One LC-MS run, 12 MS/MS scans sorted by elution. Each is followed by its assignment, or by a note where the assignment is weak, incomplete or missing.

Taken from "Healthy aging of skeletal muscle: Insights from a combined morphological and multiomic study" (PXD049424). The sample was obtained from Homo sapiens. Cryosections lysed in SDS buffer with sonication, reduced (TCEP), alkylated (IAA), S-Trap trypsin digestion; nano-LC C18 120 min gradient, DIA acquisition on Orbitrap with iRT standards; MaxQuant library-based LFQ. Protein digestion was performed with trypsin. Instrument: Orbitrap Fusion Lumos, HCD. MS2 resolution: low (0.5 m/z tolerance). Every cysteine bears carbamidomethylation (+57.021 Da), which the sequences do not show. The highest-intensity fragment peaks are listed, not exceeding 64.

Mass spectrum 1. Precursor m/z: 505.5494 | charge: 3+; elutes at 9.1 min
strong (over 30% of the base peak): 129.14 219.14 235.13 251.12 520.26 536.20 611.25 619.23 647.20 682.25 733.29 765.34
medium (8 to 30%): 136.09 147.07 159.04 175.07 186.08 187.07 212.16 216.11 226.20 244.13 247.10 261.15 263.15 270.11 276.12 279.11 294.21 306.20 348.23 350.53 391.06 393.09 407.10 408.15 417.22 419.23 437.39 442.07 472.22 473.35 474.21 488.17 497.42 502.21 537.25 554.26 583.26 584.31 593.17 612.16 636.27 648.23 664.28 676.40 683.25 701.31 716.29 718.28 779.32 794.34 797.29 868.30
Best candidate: HPGDFGADAQ(-17.03)GAM(+15.99)NK
Reliability: 0.55
Also possible: HPGDFGADAQGAM(+15.99)N(-17.03)K, 0.20; anything else, 0.25
Too few site-determining ions to place the modification firmly.
Marked peaks (top candidate):
129.14	y1-H2O
147.07	y1
235.13	b2
244.13	y2-NH3
261.15	y2
306.20	b6++
407.10	b4
408.15	y3
417.22	y8++
536.20	y5
537.25	y5 13C
554.26	b5 or b12++
583.26	a6
593.17	b6-H2O
611.25	b6
647.20	y6
648.23	y6 13C
664.28	b7-H2O
682.25	b7
683.25	b7 13C
718.28	y7
779.32	b8-H2O
797.29	b8
868.30	b9

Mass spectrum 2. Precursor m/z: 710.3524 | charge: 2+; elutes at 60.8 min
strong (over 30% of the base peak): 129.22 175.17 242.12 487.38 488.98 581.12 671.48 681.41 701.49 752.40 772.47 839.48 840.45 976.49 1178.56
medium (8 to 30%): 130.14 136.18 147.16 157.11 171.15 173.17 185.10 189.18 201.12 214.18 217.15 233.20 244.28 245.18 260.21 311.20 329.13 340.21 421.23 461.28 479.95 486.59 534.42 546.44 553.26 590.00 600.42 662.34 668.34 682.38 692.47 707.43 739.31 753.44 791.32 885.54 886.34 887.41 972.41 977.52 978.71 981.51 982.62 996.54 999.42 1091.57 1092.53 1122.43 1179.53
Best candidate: (+27.99)-GGVSDHSAFLFVR
Reliability: 0.85
Also possible: anything else, 0.15
Protein match: Myomesin-2 (MYOM2, P54296)
Marked peaks:
157.11	y1-H2O
175.17	y1
214.18	a3
242.12	b3
311.20	b4-H2O
329.13	b4
421.23	y3
488.98	y8++
534.42	y4
546.44	y9++
553.26	a6
581.12	b6
590.00	y10++
668.34	b7
681.41	y5
682.38	y5 13C
701.49	precursor-H2O++
739.31	b8
752.40	y6
753.44	y6 13C
839.48	y7
840.45	y7 13C
976.49	y8
977.52	y8 13C
981.51	b10-H2O
999.42	b10
1091.57	y9
1092.53	y9 13C
1178.56	y10
1179.53	y10 13C

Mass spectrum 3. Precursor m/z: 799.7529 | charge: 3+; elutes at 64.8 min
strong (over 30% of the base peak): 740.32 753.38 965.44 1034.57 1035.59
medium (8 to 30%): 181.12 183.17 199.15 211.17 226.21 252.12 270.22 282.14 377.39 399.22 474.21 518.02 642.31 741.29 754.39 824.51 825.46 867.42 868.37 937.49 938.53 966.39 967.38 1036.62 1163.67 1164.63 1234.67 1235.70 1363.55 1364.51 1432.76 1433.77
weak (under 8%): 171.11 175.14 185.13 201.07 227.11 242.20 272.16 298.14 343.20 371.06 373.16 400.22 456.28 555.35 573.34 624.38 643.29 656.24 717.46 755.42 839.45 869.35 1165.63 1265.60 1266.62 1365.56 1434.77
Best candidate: RFS(+79.97)TPAPQPTAEPLAPTVLAPR
Reliability: 0.55
Also possible: RFST(+79.97)PAPQPTAEPLAPTVLAPR, 0.45
Too few site-determining ions to place the modification firmly.
Protein match: Synaptopodin 2-like protein (SYNPO2L, Q9H987)
Marked peaks (top candidate):
175.14	y1
272.16	y2
343.20	y3
373.16	b3-H3PO4
377.39	y7++
456.28	y4
474.21	b4-H3PO4
518.02	y10++
555.35	y5
642.31	b6-H3PO4
656.24	y6
740.32	b6
741.29	b6 13C
753.38	y7
754.39	y7 13C
824.51	y8
825.46	y8 13C
867.42	b8-H3PO4
868.37	b8-H3PO4 13C
937.49	y9
938.53	y9 13C
965.44	b8
966.39	b8 13C
1034.57	y10
1035.59	y10 13C
1163.67	y11
1164.63	y11 13C
1234.67	y12
1235.70	y12 13C
1265.60	b12-H3PO4
1266.62	b12-H3PO4 13C
1363.55	b12
1364.51	b12 13C
1432.76	y14
1433.77	y14 13C

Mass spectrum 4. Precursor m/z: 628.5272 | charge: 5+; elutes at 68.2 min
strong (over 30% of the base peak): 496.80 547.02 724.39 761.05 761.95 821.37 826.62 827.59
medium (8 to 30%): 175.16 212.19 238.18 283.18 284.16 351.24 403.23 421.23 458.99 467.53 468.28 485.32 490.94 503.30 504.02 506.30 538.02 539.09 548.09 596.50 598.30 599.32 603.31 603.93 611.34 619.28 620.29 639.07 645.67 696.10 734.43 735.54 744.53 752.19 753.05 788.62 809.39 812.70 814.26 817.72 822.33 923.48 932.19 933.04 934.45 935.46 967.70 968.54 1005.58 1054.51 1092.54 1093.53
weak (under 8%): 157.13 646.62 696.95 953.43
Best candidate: unidentified

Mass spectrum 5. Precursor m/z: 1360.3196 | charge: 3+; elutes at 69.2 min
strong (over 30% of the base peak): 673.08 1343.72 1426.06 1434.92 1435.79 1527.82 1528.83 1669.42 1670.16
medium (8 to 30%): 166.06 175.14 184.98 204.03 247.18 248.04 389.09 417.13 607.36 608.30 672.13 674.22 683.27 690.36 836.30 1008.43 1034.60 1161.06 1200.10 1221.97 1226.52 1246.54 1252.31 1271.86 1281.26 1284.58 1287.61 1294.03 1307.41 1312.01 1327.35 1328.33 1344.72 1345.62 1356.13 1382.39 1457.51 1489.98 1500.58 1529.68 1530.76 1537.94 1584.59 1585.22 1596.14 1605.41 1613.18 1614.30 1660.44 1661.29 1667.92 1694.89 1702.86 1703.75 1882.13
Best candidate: VM(+15.99)AENEYGIGEPTETTEPVKASEAPSPPDSLNIMDITK with an M+2 precursor
Reliability: 0.85
Also possible: anything else, 0.15
Protein match: Titin (TTN, Q8WZ42)
Marked peaks:
247.18	b2
607.36	y5
690.36	b6
836.30	b7-NH3
1034.60	y9
1246.54	y11
1343.72	y12
1344.72	y12 13C
1434.92	y27++
1527.82	y14
1584.59	y30++
1613.18	y31++ or b31-H2O++
1670.16	b32-H2O++

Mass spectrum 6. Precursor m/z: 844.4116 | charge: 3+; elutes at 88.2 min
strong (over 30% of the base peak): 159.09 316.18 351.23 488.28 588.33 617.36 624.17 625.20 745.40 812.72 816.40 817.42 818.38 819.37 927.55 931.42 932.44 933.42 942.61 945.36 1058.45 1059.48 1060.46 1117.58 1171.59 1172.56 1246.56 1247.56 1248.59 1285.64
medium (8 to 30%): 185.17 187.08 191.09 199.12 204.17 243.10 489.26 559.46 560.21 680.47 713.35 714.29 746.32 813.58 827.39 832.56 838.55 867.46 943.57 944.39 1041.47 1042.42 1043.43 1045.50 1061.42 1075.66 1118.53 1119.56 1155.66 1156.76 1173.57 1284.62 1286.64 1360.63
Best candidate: SMGGKEDLIWELLN(+0.98)QAQEHFGK
Reliability: 0.30
Also possible: SMGGKEDLIWELLNQ(+0.98)AQEHFGK, 0.25; SMGGKEDLIWELLNQAQ(+0.98)EHFGK, 0.25; anything else, 0.20
Too few site-determining ions to place the modification firmly.
Protein match: Serotransferrin (TF, P02787)
Marked peaks (top candidate):
159.09	Imm-W
187.08	y2-NH3
191.09	a2
204.17	y2
351.23	y3
488.28	y4
559.46	b10++
617.36	y5
624.17	b11++
680.47	b12++
745.40	y6
816.40	y7
817.42	y7 13C
818.38	b8
819.37	b8 13C
838.55	precursor-H2O+++
931.42	b9
944.39	y8
1041.47	y9-H2O
1059.48	y9
1060.46	y9 13C
1117.58	b10
1118.53	b10 13C
1172.56	y10
1173.57	y10 13C
1246.56	b11
1285.64	y11
1286.64	y11 13C

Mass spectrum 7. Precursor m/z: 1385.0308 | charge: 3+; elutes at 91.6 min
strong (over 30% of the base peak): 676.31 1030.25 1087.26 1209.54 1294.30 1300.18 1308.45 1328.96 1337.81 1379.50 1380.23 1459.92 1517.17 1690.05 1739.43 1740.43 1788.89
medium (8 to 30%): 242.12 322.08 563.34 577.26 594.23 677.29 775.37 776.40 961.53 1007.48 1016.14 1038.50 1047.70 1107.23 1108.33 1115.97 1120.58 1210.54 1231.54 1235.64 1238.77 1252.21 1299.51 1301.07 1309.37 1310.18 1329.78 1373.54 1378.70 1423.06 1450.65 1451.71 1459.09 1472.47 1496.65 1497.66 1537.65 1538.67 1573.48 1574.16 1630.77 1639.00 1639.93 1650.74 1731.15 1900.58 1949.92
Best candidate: AALPSHVVTMLDNFPTN(+0.98)LHPMSQLSAAVTALNSESNFAR
Reliability: 0.45
Also possible: AALPSHVVTMLDN(+0.98)FPTNLHPMSQLSAAVTALNSESNFAR, 0.20; AALPSHVVTMLDNFPTNLHPMSQ(+0.98)LSAAVTALNSESNFAR, 0.10; AALPSHVVTMLDNFPTNLHPMSQLSAAVTALNSESNFAR with an M+1 precursor, 0.05; anything else, 0.20
Protein match: Citrate synthase, mitochondrial (CS, O75390)
Marked peaks (top candidate):
577.26	b6
594.23	y5
676.31	b7
677.29	b7 13C
775.37	b8
1007.48	b10
1016.14	b29+++
1030.25	b19++
1038.50	y20-H2O++
1047.70	y20++
1108.33	y10
1115.97	y21++
1120.58	b11
1209.54	y11
1210.54	y11 13C
1235.64	b12
1238.77	y34+++
1252.21	b23++
1299.51	b24-H2O++
1308.45	y12 or b24++
1328.96	y25++
1337.81	y37+++
1378.70	b26-H2O++
1423.06	b27++
1450.65	y14
1459.92	y27++
1472.47	b28++
1496.65	b14
1497.66	b14 13C
1517.17	y28++
1537.65	y15
1538.67	y15 13C
1573.48	y29++
1639.00	y30++
1650.74	y16
1690.05	y31++
1739.43	y32++
1788.89	y33++
1949.92	y36++

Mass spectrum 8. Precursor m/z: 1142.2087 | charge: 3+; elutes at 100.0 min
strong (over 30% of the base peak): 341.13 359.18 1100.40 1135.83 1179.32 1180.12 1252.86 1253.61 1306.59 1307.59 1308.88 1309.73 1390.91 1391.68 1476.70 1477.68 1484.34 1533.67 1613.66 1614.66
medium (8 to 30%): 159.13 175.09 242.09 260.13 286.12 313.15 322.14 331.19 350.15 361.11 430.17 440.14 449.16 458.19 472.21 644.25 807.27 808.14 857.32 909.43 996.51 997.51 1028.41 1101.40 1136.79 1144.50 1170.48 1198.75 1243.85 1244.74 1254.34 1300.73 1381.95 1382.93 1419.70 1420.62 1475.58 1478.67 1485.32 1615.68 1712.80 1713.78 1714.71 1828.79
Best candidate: GDSVVWYLFSAGNEADVHGIYFSGN(+0.98)TYLWR
Reliability: 0.40
Also possible: anything else, 0.60
Marked peaks:
159.13	Imm-W
175.09	y1
242.09	b3-H2O
260.13	b3
341.13	b4-H2O
359.18	b4
361.11	y2
430.17	a5
440.14	b5-H2O
458.19	b5
644.25	b6
807.27	b7
808.14	y13++
857.32	y14++
1100.40	y19++
1144.50	y9
1170.48	y21-H2O++
1179.32	y21++
1252.86	y22++
1300.73	y23-H2O++
1307.59	y10
1309.73	y23++
1390.91	y24++
1420.62	y11
1477.68	y12
1478.67	y12 13C
1484.34	y25++
1533.67	y26++
1713.78	y14
1714.71	y14 13C
1828.79	y15

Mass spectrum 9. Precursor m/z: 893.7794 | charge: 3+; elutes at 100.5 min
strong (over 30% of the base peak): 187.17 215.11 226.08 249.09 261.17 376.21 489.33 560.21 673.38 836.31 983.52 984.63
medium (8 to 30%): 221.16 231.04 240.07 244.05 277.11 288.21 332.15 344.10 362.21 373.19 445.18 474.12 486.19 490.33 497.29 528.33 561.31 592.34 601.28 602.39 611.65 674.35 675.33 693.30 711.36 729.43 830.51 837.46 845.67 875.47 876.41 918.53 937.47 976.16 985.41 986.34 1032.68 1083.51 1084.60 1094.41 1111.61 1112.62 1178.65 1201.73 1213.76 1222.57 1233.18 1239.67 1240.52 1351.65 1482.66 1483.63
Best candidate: TIFTFTPQFIDQQ(+0.98)QFYLALDNK
Reliability: 0.25
Also possible: TIFTFTPQ(+0.98)FIDQQQFYLALDNK, 0.25; TIFTFTPQFIDQ(+0.98)QQFYLALDNK, 0.20; TIFTFTPQFIDQQQ(+0.98)FYLALDNK, 0.15; anything else, 0.15
Too few site-determining ions to place the modification firmly.
Protein match: Phosphorylase b kinase regulatory subunit alpha, skeletal muscle isoform (PHKA1, P46020)
Marked peaks (top candidate):
187.17	a2
215.11	b2
261.17	y2
344.10	b3-H2O
362.21	b3
376.21	y3
445.18	b4-H2O
489.33	y4
490.33	y4 13C
560.21	y5
561.31	y5 13C
592.34	b5-H2O
673.38	y6
674.35	y6 13C
693.30	b6-H2O
711.36	b6
836.31	y7
837.46	y7 13C
918.53	b8-H2O
976.16	y16-H2O++
983.52	y8
1083.51	b9
1111.61	y9
1112.62	y9 13C
1178.65	b10-H2O
1222.57	y10-H2O
1233.18	y20++
1351.65	y11-NH3

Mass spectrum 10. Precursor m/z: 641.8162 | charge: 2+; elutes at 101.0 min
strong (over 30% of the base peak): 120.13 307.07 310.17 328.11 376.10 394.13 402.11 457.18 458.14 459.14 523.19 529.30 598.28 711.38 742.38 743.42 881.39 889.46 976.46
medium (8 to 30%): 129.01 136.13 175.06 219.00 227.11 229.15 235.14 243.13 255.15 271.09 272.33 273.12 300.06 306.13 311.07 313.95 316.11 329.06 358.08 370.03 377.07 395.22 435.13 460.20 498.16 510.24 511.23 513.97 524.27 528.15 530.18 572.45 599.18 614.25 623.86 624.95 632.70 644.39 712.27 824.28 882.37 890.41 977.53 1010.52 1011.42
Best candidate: (+27.99)-MIEGILYEMR
Reliability: 0.85
Also possible: anything else, 0.15
Protein match: Myosin-binding protein C, fast-type (MYBPC2, Q14324)
Marked peaks:
136.13	Imm-Y
175.06	y1
255.15	b2-H2O
273.12	b2
306.13	y2
402.11	b3
435.13	y3
459.14	b4
460.20	b4 13C
598.28	y4
599.18	y4 13C
632.70	precursor-H2O++
711.38	y5
712.27	y5 13C
881.39	y7
882.37	y7 13C
1010.52	y8
1011.42	y8 13C

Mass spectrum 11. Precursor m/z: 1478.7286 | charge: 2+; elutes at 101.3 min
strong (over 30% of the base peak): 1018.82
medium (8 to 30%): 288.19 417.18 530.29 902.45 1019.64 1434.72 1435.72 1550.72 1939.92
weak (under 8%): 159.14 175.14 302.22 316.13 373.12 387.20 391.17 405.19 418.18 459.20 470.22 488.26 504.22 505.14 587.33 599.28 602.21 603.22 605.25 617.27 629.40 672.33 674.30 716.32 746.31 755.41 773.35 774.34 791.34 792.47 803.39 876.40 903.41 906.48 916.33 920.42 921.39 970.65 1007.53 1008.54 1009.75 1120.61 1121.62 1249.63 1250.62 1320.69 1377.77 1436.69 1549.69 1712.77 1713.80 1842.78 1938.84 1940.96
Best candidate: FGVSLTWEPPEYDGGAEITNYVIELR with an M+1 precursor
Reliability: 0.99
Protein match: Titin (TTN, Q8WZ42)
Marked peaks:
159.14	Imm-W
175.14	y1
288.19	y2
373.12	b4-H2O
391.17	b4
417.18	y3
418.18	y3 13C
504.22	b5
530.29	y4
587.33	b6-H2O
605.25	b6
629.40	y5
773.35	b7-H2O
791.34	b7
792.47	y6
902.45	b8-H2O
906.48	y7
920.42	b8
1007.53	y8
1008.54	y8 13C
1018.82	y18++
1120.61	y9
1121.62	y9 13C
1249.63	y10
1250.62	y10 13C
1320.69	y11
1377.77	y12
1434.72	y13
1549.69	y14
1550.72	a14
1712.77	y15
1713.80	y15 13C
1938.84	y17

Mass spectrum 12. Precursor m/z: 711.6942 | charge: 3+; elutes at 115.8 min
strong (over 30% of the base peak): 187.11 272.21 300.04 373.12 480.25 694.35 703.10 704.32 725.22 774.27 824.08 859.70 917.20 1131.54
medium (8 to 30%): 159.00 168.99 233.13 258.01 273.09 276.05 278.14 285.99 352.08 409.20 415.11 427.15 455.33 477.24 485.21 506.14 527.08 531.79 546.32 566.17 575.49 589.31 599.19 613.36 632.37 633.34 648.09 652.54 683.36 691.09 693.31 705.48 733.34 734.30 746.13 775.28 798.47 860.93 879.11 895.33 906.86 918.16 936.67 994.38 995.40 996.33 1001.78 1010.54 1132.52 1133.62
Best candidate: LWDAVVGFLHVFAHMMMK with an M+1 precursor
Reliability: 0.98
Protein match: Ryanodine receptor 1 (RYR1, P21817)
Marked peaks:
159.00	Imm-W
272.21	a2
278.14	y2
300.04	b2
409.20	y3
415.11	b3
531.79	b14+++
566.17	y9++
575.49	b15+++
693.31	b12++
725.22	y12++
774.27	y13++
824.08	y14++
859.70	y15++
895.33	y7
917.20	y16++
994.38	y8
995.40	y8 13C
1131.54	y9
1132.52	y9 13C